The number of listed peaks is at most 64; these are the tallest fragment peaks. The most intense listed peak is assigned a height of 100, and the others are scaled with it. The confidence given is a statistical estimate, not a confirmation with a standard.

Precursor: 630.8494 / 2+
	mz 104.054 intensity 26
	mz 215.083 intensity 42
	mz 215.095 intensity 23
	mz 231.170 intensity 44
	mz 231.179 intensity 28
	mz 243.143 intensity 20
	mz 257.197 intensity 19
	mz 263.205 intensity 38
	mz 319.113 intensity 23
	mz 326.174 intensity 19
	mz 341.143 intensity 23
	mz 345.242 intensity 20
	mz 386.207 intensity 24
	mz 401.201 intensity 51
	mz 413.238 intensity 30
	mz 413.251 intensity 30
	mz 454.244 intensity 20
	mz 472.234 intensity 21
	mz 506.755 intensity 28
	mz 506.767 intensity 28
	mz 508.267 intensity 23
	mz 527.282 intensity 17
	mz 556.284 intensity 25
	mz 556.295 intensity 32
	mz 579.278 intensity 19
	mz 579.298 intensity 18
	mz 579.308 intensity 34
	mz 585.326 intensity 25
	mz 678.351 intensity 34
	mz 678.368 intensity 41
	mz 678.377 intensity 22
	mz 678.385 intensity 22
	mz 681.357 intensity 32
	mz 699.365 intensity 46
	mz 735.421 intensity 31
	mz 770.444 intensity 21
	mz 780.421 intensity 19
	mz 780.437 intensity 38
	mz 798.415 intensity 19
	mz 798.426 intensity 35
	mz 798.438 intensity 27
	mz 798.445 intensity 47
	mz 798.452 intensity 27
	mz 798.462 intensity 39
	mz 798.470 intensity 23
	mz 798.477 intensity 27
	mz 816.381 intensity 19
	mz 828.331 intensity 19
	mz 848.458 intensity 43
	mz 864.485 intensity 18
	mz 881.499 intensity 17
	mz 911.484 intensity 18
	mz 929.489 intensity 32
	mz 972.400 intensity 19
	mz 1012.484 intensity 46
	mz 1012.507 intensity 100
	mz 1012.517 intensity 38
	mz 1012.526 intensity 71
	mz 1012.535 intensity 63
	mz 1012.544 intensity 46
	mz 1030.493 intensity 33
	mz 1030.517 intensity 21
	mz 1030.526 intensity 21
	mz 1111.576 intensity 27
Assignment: LGIETAGGVMTVL
Certainty: very high, 99%
Modified residues: none | Mass error: +3.7 ppm | Bond coverage: 6 of 12 | Neutral mass: 1259.684 Da
Peak annotations: 104.054 -> imm. M, 231.170 -> y2, 401.201 -> internal-GIET, 413.238 -> b4, 585.326 -> b6, 681.357 -> b8-H2O, 699.365 -> b8, 770.444 -> a9, 780.421 -> b9-H2O, 798.438 -> b9, 848.458 -> y9, 911.484 -> b10-H2O, 929.489 -> b10, 1012.517 -> b11-H2O, 1030.526 -> b11, 1111.576 -> b12-H2O

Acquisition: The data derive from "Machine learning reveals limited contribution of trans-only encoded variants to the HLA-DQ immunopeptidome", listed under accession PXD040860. organism=Homo sapiens. Note that the peptides were measured with no protease digestion. Instrument of acquisition: TripleTOF 5600.